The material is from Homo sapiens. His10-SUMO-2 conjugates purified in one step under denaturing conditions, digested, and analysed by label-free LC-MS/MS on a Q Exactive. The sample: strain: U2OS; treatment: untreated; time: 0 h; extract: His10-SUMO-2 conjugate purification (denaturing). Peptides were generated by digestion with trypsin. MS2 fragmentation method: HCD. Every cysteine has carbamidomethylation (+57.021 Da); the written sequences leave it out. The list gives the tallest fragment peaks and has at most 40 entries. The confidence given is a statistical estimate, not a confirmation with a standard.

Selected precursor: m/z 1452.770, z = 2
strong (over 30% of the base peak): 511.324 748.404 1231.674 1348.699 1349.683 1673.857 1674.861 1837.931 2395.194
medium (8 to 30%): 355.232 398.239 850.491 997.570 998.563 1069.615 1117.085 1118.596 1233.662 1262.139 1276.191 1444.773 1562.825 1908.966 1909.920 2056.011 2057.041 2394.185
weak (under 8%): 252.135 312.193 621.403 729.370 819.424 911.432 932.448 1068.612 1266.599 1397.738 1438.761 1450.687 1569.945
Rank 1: IPTAKPELFAYPLDWSIVDSILMER
Certainty: good
Other possibilities: none
Mods: none
Chemical formula: C136H210N30O38S
Theoretical neutral mass: 2903.5143 Da
Intensity explained: 45%
Bonds covered: 7 of 24
Stretches of unproven order: I1-T3, A4-K5, P6-F9, P12-D14, W15-D19, S20-R25
Peak annotations:
  312.193 b3
  398.239 int(PTAK)
  511.324 b5
  748.404 y6
  997.570 b9
  1068.612 b10
  1231.674 b11
  1348.699 y11
  1673.857 y14
  1674.861 y14 iso1
  2394.185 y20